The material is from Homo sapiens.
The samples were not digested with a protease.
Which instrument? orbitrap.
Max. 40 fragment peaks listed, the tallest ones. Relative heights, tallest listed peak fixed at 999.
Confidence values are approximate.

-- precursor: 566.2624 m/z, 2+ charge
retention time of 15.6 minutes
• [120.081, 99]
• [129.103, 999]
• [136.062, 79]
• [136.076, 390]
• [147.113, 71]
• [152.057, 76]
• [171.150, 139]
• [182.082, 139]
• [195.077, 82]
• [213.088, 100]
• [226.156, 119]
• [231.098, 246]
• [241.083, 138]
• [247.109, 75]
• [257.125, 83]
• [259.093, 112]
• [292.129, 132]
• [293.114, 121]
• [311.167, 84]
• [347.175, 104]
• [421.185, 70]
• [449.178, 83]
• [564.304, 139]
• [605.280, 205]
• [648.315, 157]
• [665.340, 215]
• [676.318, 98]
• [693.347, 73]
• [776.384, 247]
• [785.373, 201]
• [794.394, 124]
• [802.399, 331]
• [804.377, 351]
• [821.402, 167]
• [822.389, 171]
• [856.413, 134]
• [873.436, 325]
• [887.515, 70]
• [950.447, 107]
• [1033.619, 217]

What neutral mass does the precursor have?
1130.510 Da [(m/z − 1.00728) × 2].

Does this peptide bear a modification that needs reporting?
No.

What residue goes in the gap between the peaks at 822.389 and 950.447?
The spacing comes out at 128.058. That corresponds to glutamine (Q), residue mass 128.059.

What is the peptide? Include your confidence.
EEAHRAQQY [firm]

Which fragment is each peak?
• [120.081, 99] ?
• [129.103, 999] ?
• [136.062, 79] ?
• [136.076, 390] immonium Y
• [147.113, 71] ?
• [152.057, 76] ?
• [171.150, 139] ?
• [182.082, 139] y1
• [195.077, 82] ?
• [213.088, 100] ?
• [226.156, 119] ?
• [231.098, 246] a2
• [241.083, 138] b2-H2O
• [247.109, 75] ?
• [257.125, 83] int. QQ
• [259.093, 112] b2
• [292.129, 132] y2-H2O
• [293.114, 121] y2-NH3
• [311.167, 84] ?
• [347.175, 104] ?
• [421.185, 70] ?
• [449.178, 83] b4-H2O
• [564.304, 139] ?
• [605.280, 205] b5-H2O
• [648.315, 157] y5-NH3
• [665.340, 215] y5
• [676.318, 98] b6-H2O
• [693.347, 73] ?
• [776.384, 247] ?
• [785.373, 201] y6-NH3
• [794.394, 124] a7
• [802.399, 331] y6
• [804.377, 351] b7-H2O
• [821.402, 167] ?
• [822.389, 171] b7
• [856.413, 134] y7-NH3
• [873.436, 325] y7
• [887.515, 70] ?
• [950.447, 107] b8
• [1033.619, 217] ?

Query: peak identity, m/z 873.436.
The annotation at m/z 873.436 is y7, which stands for the last 7 residues (AHRAQQY), charge 1+.

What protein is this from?
Spectrin beta chain, non-erythrocytic 1 (SPTBN1, Q01082), residues 1589 to 1597.

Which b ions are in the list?
b2, b7 and b8.